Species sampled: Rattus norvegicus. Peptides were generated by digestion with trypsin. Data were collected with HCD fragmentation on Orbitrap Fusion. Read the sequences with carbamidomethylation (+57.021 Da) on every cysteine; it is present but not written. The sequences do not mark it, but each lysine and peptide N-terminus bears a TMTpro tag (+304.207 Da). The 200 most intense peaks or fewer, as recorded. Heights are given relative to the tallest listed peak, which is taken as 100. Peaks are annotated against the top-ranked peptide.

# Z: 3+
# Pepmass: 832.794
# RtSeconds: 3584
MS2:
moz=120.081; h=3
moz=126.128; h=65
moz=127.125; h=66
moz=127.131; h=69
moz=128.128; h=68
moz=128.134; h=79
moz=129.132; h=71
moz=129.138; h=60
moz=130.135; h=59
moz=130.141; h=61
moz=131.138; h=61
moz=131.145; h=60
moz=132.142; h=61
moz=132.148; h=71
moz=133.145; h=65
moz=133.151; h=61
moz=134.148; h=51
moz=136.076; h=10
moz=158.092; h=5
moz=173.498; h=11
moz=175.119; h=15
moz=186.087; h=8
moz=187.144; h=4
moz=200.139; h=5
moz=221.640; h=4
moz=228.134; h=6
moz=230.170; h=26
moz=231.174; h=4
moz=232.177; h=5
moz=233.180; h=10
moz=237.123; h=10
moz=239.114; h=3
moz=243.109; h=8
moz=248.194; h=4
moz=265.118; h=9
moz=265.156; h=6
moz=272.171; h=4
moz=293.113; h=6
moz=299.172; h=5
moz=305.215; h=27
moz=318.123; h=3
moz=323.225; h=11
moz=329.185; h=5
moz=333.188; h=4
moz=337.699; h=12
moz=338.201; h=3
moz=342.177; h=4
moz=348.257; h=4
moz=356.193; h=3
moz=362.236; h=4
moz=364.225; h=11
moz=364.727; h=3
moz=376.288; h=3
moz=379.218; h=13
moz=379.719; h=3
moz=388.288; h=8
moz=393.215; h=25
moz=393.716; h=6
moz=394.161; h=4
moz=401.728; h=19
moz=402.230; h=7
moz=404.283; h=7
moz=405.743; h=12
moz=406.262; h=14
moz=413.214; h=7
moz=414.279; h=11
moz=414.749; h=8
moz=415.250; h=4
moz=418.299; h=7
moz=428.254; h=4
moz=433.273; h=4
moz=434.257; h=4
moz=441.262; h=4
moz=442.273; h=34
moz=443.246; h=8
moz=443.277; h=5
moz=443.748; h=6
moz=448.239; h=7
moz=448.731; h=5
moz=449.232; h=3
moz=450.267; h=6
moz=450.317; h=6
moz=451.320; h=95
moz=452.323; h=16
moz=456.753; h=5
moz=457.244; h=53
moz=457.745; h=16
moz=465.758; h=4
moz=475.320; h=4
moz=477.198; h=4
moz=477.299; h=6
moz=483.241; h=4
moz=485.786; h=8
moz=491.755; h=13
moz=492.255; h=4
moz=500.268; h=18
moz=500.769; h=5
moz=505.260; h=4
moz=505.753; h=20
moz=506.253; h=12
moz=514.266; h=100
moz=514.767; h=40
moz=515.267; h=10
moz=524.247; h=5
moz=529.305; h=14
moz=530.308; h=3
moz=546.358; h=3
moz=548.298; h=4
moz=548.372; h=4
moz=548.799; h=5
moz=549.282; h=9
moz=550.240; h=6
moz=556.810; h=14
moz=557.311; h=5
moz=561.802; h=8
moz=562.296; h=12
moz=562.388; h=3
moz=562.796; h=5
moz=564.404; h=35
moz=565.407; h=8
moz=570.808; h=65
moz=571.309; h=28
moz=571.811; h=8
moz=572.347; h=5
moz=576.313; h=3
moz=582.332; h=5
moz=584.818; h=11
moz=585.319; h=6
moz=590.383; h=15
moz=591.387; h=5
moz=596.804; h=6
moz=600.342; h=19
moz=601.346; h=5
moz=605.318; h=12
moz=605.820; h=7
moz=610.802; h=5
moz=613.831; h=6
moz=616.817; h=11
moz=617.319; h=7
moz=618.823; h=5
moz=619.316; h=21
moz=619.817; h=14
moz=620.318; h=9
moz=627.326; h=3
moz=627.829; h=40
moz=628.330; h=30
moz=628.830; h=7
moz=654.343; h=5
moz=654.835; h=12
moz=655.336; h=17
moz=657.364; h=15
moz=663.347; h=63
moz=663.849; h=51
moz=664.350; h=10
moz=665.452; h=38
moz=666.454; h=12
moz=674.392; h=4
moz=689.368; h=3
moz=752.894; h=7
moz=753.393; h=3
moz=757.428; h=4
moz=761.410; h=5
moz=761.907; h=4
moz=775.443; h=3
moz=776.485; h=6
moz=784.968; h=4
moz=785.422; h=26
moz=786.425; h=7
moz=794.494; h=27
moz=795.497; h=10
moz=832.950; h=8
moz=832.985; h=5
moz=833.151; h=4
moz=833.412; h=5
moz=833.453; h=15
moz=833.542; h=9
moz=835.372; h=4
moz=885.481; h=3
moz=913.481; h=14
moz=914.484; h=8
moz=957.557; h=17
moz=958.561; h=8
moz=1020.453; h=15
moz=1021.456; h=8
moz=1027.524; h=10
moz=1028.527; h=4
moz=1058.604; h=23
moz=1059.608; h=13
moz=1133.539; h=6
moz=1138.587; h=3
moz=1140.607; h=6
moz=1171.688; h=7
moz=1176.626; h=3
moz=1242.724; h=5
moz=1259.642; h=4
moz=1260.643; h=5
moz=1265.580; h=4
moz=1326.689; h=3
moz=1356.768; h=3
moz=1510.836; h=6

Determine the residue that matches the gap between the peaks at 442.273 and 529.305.
Delta = 87.032; match: serine (S) (residue mass 87.032).

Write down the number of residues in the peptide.
Number of residues: 17.

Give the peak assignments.
m/z 126.128: tag reporter
m/z 127.125: tag reporter
m/z 127.131: tag reporter
m/z 128.128: tag reporter
m/z 128.134: tag reporter
m/z 129.132: tag reporter
m/z 129.138: tag reporter
m/z 130.135: tag reporter
m/z 130.141: tag reporter
m/z 131.138: tag reporter
m/z 131.145: tag reporter
m/z 132.142: tag reporter
m/z 132.148: tag reporter
m/z 133.145: tag reporter
m/z 133.151: tag reporter
m/z 134.148: tag reporter
m/z 136.076: immonium Y
m/z 158.092: int GQ-CO
m/z 186.087: int GQ
m/z 200.139: int NL-CO
m/z 221.640: b1 2+
m/z 228.134: int NL
m/z 237.123: int TY-CO
m/z 243.109: int QN
m/z 265.118: int TY
m/z 265.156: b2 2+
m/z 293.113: int YE
m/z 299.172: int LNA
m/z 305.215: whole tag
m/z 329.185: b4 2+
m/z 342.177: int NLN
m/z 356.193: int QNL
m/z 393.215: b5 2+
m/z 393.716: b5 2+ isotope
m/z 394.161: int TYE
m/z 413.214: int NLNA
m/z 414.279: a1
m/z 442.273: b1
m/z 443.277: b1 isotope
m/z 448.239: b6-H2O 2+
m/z 448.731: b6-NH3 2+
m/z 449.232: b6-NH3 2+ isotope
m/z 451.320: y1
m/z 452.323: y1 isotope
m/z 457.244: b6 2+
m/z 457.745: b6 2+ isotope
m/z 505.260: b7-H2O 2+
m/z 505.753: b7-NH3 2+
m/z 506.253: b7-NH3 2+ isotope
m/z 514.266: b7 2+
m/z 514.767: b7 2+ isotope
m/z 515.267: b7 2+ 2nd isotope
m/z 529.305: b2
m/z 530.308: b2 isotope
m/z 561.802: b8-H2O 2+
m/z 562.296: b8-NH3 2+
m/z 562.796: b8-NH3 2+ isotope
m/z 564.404: y2
m/z 565.407: y2 isotope
m/z 570.808: b8 2+
m/z 571.309: b8 2+ isotope
m/z 571.811: b8 2+ 2nd isotope
m/z 572.347: a3
m/z 582.332: b3-H2O
m/z 600.342: b3
m/z 601.346: b3 isotope
m/z 618.823: b9-H2O 2+
m/z 619.316: b9-NH3 2+
m/z 619.817: b9-NH3 2+ isotope
m/z 620.318: b9-NH3 2+ 2nd isotope
m/z 627.829: b9 2+
m/z 628.330: b9 2+ isotope
m/z 628.830: b9 2+ 2nd isotope
m/z 654.343: b10-H2O 2+
m/z 654.835: b10-NH3 2+
m/z 655.336: b10-NH3 2+ isotope
m/z 657.364: b4
m/z 663.347: b10 2+
m/z 663.849: b10 2+ isotope
m/z 664.350: b10 2+ 2nd isotope
m/z 665.452: y3
m/z 666.454: y3 isotope
m/z 757.428: a5
m/z 761.410: b12-H2O 2+
m/z 761.907: b12-H2O 2+ isotope
m/z 776.485: y4-H2O
m/z 785.422: b5
m/z 786.425: b5 isotope
m/z 794.494: y4
m/z 795.497: y4 isotope
m/z 885.481: a6
m/z 913.481: b6
m/z 914.484: b6 isotope
m/z 957.557: y5
m/z 958.561: y5 isotope
m/z 1027.524: b7
m/z 1028.527: b7 isotope
m/z 1058.604: y6
m/z 1059.608: y6 isotope
m/z 1140.607: b8
m/z 1171.688: y7
m/z 1242.724: y8
m/z 1356.768: y9

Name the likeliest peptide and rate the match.
HSAGQQNLNAITYETLK, 0.99

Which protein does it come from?
DNA-directed RNA polymerase III subunit RPC9 (Crcp, Q8VHM6), residues 35 to 51.

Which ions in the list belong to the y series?
y1, y2, y3, y4, y5, y6, y7, y8 and y9.